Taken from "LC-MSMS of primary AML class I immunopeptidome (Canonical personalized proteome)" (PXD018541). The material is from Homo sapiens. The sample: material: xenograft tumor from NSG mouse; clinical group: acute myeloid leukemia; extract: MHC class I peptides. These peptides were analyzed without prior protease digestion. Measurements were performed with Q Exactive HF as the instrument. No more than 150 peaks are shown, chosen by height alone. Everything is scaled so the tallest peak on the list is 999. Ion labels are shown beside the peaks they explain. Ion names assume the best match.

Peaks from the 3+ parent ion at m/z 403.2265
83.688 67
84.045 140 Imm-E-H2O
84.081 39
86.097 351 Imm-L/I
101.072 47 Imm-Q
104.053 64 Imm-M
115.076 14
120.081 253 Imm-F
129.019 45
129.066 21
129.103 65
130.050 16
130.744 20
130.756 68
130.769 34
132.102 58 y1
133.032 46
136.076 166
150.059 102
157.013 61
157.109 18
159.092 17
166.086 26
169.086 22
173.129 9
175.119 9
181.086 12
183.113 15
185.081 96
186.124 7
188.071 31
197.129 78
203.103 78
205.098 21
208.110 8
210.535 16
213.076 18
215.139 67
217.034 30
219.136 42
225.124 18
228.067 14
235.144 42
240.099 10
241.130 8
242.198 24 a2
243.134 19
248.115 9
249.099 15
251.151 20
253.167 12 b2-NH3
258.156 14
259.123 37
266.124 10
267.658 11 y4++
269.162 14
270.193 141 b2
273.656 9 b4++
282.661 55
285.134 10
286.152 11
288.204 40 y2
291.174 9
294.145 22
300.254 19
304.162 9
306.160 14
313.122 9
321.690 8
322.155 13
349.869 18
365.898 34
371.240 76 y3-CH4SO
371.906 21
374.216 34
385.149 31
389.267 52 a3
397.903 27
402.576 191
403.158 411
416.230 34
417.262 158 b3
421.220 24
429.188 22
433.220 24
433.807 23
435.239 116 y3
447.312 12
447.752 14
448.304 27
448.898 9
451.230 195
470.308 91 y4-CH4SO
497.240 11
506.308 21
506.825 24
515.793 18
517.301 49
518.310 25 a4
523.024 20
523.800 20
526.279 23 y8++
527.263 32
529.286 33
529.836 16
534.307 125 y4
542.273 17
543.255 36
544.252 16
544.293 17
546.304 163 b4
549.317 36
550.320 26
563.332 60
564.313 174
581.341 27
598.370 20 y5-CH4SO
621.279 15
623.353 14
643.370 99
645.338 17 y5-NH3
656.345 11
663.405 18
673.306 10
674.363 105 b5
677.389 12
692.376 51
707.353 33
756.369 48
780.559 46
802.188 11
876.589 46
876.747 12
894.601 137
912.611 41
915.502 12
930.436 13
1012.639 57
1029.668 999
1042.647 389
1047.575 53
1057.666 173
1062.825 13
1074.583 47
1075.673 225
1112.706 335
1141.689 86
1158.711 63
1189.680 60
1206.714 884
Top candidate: RLFEQVM[Oxidation]RI
Estimated confidence: 99%
Calculated mass: 1206.6543 Da | Precursor mass error: +2.8 ppm | Explained intensity: 22% | Bonds covered: 8 of 8 | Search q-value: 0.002 | Neutral mass: 1206.658 Da